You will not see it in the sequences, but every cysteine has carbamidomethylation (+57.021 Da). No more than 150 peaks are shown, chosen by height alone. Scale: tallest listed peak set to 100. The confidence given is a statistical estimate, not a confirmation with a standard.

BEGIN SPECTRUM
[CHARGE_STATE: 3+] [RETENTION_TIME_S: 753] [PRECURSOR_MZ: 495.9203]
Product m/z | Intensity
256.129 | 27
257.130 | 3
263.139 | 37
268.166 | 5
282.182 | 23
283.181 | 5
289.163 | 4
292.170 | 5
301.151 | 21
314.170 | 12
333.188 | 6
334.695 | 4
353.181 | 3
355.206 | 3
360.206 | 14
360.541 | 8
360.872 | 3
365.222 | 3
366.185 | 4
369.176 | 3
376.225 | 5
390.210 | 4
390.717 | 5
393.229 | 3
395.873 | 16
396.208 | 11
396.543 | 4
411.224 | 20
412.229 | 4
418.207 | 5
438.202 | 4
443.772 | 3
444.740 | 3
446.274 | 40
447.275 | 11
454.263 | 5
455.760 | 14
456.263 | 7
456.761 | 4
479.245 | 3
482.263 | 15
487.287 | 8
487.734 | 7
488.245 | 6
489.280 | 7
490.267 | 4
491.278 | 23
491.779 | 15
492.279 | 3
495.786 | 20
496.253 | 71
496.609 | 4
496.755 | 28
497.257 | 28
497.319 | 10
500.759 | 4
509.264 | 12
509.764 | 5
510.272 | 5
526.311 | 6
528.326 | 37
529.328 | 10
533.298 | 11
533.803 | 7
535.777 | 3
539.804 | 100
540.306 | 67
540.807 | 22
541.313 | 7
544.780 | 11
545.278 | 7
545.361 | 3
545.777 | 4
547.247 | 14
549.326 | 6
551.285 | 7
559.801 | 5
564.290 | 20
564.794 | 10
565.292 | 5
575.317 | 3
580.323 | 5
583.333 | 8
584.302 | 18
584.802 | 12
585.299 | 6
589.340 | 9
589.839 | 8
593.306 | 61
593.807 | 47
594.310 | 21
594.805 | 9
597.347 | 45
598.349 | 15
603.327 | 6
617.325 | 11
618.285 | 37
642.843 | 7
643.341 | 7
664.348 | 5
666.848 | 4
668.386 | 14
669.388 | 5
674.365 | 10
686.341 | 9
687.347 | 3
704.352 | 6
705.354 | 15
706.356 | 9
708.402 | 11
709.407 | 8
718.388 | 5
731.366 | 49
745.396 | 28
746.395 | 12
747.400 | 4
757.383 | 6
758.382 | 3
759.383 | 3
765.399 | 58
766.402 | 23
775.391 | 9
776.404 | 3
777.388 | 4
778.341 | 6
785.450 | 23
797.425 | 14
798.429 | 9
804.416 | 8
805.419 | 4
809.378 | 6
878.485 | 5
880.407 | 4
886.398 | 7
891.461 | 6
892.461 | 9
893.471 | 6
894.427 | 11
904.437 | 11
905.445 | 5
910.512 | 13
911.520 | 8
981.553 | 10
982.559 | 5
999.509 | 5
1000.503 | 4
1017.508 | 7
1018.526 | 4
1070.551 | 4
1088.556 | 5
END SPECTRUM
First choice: SNVPALEACP[+15.9949]QKR, 35%
Measured neutral mass: 1484.739 Da
Assigned peaks:
- b3, 301.151
- y10(3+), 395.873
- y10(3+) iso1, 396.208
- y10(3+) iso2, 396.543
- y8(2+), 509.264
- y8(2+) iso1, 509.764
- y4-H2O, 526.311
- y9-H2O(2+), 535.777
- y9(2+), 544.780
- y9(2+) iso1, 545.278
- y9(2+) iso2, 545.777
- y10-H2O(2+), 584.302
- y10-H2O(2+) iso1, 584.802
- y10-H2O(2+) iso2, 585.299
- y10(2+), 593.306
- y10(2+) iso1, 593.807
- y10(2+) iso2, 594.310
- y11(2+), 642.843
- y11(2+) iso1, 643.341
- y5, 704.352
- y6, 775.391
- y7, 904.437
- y7 iso1, 905.445
- y8-H2O, 999.509
- y8, 1017.508
- y9-H2O, 1070.551
- y9, 1088.556

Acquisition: Digestion of the proteins employed trypsin. Acquisition details: instrument Orbitrap Exploris 480, fragmentation HCD.